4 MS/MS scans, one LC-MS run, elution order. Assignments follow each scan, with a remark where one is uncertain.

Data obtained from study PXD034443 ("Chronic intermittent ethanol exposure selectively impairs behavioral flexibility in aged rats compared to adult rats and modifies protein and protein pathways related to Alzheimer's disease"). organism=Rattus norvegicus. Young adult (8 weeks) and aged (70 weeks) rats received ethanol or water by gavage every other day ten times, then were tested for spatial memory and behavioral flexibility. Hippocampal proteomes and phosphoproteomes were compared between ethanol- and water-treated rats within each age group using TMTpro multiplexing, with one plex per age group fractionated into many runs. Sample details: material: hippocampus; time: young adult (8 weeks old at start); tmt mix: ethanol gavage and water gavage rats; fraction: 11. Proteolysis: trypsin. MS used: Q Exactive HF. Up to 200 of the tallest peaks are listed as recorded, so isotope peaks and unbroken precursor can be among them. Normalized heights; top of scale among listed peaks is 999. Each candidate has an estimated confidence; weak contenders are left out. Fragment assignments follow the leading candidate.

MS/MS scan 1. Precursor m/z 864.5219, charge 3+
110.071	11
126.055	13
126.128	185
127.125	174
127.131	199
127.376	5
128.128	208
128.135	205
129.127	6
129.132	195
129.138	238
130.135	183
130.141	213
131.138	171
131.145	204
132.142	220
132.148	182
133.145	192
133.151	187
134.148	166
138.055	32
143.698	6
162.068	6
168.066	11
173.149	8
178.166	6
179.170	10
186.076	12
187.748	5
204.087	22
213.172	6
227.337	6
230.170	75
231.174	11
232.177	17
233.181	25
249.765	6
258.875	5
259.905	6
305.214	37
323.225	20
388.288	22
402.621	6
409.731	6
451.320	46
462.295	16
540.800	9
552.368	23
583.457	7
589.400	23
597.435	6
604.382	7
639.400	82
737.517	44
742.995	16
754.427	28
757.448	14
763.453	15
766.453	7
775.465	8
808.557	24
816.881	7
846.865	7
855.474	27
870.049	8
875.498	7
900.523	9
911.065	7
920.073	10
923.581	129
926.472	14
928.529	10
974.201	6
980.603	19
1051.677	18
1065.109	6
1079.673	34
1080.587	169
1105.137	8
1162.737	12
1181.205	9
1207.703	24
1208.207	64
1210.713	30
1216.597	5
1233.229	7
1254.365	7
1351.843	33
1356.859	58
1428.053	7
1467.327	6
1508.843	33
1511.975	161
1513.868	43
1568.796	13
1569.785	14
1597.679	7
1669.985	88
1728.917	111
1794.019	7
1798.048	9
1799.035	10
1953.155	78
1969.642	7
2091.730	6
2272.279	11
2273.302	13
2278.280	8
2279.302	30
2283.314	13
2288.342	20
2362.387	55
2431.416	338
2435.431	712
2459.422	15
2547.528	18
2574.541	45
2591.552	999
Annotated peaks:
451.320,y_1
552.368,y_2
639.400,y_3
754.427,y_4
855.474,y_5
1080.587,y_7
540.800,y_7^2
737.517,b_1
808.557,b_2
923.581,b_3
462.295,b_3^2
980.603,b_4
1079.673,b_5
1511.975,b_6
1953.155,b_10
911.065,b_9-17^2
1051.677,a_5
2591.552,precursor
589.400,int. GVK(+304.21)
305.214,tag ion
126.128,reporter
127.125,reporter
127.131,reporter
128.128,reporter
128.135,reporter
129.127,reporter
129.132,reporter
129.138,reporter
130.135,reporter
130.141,reporter
131.138,reporter
131.145,reporter
132.142,reporter
132.148,reporter
133.145,reporter
133.151,reporter
134.148,reporter
Peptide call: (+304.21)-K(+304.21)ADGVK(+304.21)PQTN(+0.98)STK(+304.21) (99%)
Elemental formula: C89[13C]28H199N21[15N]8O34
Monoisotopic mass: 2590.5436 Da
Bond coverage: 11 of 12
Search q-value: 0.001
Taxon: Rattus norvegicus
Stretches of unproven order: P7-Q8

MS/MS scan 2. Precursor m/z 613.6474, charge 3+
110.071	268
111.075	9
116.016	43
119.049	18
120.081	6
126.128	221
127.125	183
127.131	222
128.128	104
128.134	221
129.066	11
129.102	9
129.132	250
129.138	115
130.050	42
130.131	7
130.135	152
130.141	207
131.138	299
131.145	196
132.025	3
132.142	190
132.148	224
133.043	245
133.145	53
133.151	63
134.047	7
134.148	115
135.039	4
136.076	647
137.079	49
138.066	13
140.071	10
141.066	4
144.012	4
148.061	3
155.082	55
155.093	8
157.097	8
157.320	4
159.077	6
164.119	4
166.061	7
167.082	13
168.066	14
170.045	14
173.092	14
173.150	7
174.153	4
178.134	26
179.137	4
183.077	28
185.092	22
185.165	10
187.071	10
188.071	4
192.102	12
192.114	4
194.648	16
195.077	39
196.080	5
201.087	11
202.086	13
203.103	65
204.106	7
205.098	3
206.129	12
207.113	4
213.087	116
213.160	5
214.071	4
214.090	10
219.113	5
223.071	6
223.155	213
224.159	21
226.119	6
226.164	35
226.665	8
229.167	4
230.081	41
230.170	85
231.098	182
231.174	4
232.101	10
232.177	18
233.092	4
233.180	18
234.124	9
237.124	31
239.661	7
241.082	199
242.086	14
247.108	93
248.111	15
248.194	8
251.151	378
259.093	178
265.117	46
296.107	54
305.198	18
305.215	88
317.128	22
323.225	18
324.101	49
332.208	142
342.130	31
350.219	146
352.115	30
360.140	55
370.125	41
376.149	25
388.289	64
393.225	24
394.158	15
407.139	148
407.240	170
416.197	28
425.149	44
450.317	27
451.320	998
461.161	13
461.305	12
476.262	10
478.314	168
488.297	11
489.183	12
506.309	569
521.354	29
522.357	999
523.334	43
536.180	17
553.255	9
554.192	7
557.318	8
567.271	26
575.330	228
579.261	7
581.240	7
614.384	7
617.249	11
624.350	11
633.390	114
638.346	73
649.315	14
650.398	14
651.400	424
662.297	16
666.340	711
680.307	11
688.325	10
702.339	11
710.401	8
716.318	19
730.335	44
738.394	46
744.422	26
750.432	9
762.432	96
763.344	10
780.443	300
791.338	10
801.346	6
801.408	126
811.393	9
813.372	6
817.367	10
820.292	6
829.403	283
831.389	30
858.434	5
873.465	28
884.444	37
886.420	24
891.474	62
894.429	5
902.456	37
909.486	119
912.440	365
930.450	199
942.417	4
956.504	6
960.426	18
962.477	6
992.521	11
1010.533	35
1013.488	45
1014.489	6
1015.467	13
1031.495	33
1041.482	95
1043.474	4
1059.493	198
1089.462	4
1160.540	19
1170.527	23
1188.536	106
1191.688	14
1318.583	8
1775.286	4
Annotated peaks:
451.320,y_1
226.164,y_1^2
522.357,y_2
651.400,y_3
780.443,y_4
909.486,y_5
1010.533,y_6
251.151,b_2
350.219,b_3
407.240,b_4
506.309,b_5
666.340,b_6
829.403,b_7
930.450,b_8
1059.493,b_9
1188.536,b_10
633.390,y_3-18
762.432,y_4-18
891.474,y_5-18
992.521,y_6-18
332.208,b_3-18
488.297,b_5-18
811.393,b_7-18
912.440,b_8-18
1041.482,b_9-18
1170.527,b_10-18
223.155,a_2
478.314,a_5
638.346,a_6
801.408,a_7
902.456,a_8
1031.495,a_9
1160.540,a_10
129.102,int. VG-28
157.097,int. VG
173.092,int. EA-28
183.077,int. EA-18
185.165,int. LV-28
201.087,int. EA
203.103,int. TE-28
213.087,int. TE-18
213.160,int. LV
231.098,int. TE
237.124,int. YT-28
241.082,int. EE-18
247.108,int. YT-18
259.093,int. EE
265.117,int. YT
296.107,int. C(+57.02)Y-28
317.128,int. GVC(+57.02)
324.101,int. C(+57.02)Y
342.130,int. TEE-18
360.140,int. TEE
376.149,int. YTE-18
394.158,int. YTE
407.139,int. C(+57.02)YT-18
416.197,int. VGVC(+57.02)
425.149,int. C(+57.02)YT
489.183,int. TEEE
554.192,int. C(+57.02)YTE
110.071,imm(H)
133.043,imm(C(cam))
136.076,imm(Y)
305.215,tag ion
126.128,reporter
127.125,reporter
127.131,reporter
128.128,reporter
128.134,reporter
129.132,reporter
129.138,reporter
130.131,reporter
130.135,reporter
130.141,reporter
131.138,reporter
131.145,reporter
132.142,reporter
132.148,reporter
133.145,reporter
133.151,reporter
134.148,reporter
111.075,imm(H)+i
134.047,imm(C(cam))+i
137.079,imm(Y)+i
204.106,int. TE-28+i
214.090,int. TE-18+i
224.159,a_2+i
226.665,y_1^2+i
232.101,int. TE+i
242.086,int. EE-18+i
248.111,int. YT-18+i
Peptide call: HLVGVC(+57.02)YTEEEAK(+304.21) (99%)
Elemental formula: C74[13C]7H128N18[15N]2O26S
Monoisotopic mass: 1837.9205 Da
Bond coverage: 11 of 12
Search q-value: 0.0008
Taxon: Rattus norvegicus
Stretches of unproven order: H1-L2

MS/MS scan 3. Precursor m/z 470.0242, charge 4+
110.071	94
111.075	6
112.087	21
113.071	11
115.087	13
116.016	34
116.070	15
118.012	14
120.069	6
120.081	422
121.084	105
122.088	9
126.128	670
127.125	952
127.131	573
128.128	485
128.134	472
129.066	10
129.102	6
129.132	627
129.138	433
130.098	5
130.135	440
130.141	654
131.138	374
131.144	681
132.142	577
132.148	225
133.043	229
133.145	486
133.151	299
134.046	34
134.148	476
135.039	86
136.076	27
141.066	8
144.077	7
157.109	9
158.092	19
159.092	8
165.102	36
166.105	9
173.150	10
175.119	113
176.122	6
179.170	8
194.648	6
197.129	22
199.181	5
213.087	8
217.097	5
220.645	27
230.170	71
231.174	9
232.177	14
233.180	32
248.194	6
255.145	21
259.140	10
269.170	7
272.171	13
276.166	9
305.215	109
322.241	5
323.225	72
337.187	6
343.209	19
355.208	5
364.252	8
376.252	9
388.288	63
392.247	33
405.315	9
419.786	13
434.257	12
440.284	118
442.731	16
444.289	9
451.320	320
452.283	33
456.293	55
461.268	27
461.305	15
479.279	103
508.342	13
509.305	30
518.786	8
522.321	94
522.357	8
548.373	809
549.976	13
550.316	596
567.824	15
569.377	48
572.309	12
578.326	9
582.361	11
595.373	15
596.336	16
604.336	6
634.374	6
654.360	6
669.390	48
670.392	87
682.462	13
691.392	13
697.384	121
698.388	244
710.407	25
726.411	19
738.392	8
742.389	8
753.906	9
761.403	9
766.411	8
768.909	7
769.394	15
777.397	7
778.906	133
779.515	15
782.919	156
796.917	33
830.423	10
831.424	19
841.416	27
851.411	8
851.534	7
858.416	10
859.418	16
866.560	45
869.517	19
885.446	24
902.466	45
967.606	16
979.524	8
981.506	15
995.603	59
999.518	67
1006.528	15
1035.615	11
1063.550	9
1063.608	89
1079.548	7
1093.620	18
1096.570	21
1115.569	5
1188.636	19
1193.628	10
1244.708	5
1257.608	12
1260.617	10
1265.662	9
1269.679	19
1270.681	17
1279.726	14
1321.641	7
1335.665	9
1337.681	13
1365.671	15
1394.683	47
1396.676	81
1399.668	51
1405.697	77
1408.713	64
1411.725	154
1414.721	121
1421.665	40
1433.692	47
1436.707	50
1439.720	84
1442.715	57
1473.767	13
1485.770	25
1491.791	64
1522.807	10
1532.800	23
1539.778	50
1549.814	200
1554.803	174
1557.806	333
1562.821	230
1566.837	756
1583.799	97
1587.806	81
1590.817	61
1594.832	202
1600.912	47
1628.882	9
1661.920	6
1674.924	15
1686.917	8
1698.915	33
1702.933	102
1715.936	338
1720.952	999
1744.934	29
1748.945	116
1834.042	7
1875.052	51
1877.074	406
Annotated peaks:
175.119,y_1
272.171,y_2
343.209,y_3
456.293,y_4
569.377,y_5
682.462,y_6
779.515,y_7
902.466,b_6
999.518,b_7
1096.570,b_8
1193.628,b_9
710.407,b_11^2
157.109,y_1-18
158.092,y_1-17
255.145,y_2-17
885.446,b_6-17
442.731,b_6-18^2
981.506,b_7-18
1079.548,b_8-17
110.071,imm(H)
112.087,imm(R-17)
305.215,tag ion
126.128,reporter
127.125,reporter
127.131,reporter
128.128,reporter
128.134,reporter
129.132,reporter
129.138,reporter
130.135,reporter
130.141,reporter
131.138,reporter
131.144,reporter
132.142,reporter
132.148,reporter
133.145,reporter
133.151,reporter
134.148,reporter
111.075,imm(H)+i
176.122,y_1+i
Peptide call: (+304.21)-QHSSTGPPPLLLAPR via the M+2 peak (60%)

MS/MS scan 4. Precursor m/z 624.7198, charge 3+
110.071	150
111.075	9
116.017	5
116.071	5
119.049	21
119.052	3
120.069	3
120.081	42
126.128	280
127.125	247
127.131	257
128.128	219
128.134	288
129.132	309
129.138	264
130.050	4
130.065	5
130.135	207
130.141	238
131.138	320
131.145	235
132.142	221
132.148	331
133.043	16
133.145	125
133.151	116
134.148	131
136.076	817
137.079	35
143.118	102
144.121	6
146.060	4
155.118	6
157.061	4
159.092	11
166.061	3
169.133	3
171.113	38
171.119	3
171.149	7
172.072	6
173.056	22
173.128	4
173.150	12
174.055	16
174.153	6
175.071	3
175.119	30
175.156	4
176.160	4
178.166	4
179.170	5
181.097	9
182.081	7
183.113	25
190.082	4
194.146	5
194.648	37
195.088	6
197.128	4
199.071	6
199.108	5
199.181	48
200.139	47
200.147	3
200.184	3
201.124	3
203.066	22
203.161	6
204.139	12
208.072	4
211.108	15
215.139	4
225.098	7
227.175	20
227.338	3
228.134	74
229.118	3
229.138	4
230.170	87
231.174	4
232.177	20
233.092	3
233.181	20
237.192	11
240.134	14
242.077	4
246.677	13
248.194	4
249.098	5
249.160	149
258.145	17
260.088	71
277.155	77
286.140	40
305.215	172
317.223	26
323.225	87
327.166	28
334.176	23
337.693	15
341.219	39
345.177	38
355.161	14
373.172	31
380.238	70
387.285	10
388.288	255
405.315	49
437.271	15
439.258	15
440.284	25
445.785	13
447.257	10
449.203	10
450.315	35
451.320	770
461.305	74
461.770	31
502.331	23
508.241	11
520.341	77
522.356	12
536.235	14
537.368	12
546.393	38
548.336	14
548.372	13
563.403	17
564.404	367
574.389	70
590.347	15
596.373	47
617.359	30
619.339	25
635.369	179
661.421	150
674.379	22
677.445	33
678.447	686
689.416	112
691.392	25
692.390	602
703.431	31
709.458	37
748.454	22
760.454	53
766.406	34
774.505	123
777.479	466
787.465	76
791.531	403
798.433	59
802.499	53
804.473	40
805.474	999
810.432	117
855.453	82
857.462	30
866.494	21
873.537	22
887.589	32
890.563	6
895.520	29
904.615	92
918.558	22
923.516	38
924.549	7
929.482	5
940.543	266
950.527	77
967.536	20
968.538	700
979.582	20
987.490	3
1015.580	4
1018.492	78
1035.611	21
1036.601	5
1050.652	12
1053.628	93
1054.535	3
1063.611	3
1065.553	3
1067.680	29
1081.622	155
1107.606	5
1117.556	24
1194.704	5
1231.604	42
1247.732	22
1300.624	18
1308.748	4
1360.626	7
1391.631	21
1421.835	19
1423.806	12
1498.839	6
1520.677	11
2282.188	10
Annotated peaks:
451.320,y_1
564.404,y_2
678.447,y_3
791.531,y_4
904.615,y_5
1067.680,y_6
520.341,b_2
635.369,b_3
692.390,b_4
805.474,b_5
968.538,b_6
1081.622,b_7
1194.704,b_8
1308.748,b_9
1421.835,b_10
546.393,y_2-18
661.421,y_3-17
774.505,y_4-17
887.589,y_5-17
1050.652,y_6-17
502.331,b_2-18
617.359,b_3-18
674.379,b_4-18
337.693,b_4-18^2
787.465,b_5-18
950.527,b_6-18
1063.611,b_7-18
405.315,a_1
777.479,a_5
940.543,a_6
1053.628,a_7
143.118,int. GI-28
171.113,int. GI
173.056,int. DG
175.071,int. SD-28
199.181,int. II-28
200.139,int. IN-28
203.066,int. SD
227.175,int. II
228.134,int. IN
242.077,int. SDG-18
249.160,int. IY-28
260.088,int. SDG
277.155,int. IY
286.140,int. DGI
334.176,int. GIY
341.219,int. IIN
373.172,int. SDGI
447.257,int. GIYI
449.203,int. DGIY
136.076,imm(Y)
305.215,tag ion
126.128,reporter
127.125,reporter
127.131,reporter
128.128,reporter
128.134,reporter
129.132,reporter
129.138,reporter
130.135,reporter
130.141,reporter
131.138,reporter
131.145,reporter
132.142,reporter
132.148,reporter
133.145,reporter
133.151,reporter
134.148,reporter
137.079,imm(Y)+i
144.121,int. GI-28+i
200.184,int. II-28+i
229.138,int. IN+i
Peptide call: K(+304.21)SDGIYIINLK(+304.21) (95%)
Elemental formula: C74[13C]14H148N16[15N]4O23
Monoisotopic mass: 1871.1377 Da
Bond coverage: 9 of 10
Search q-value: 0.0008
Stretches of unproven order: K1-S2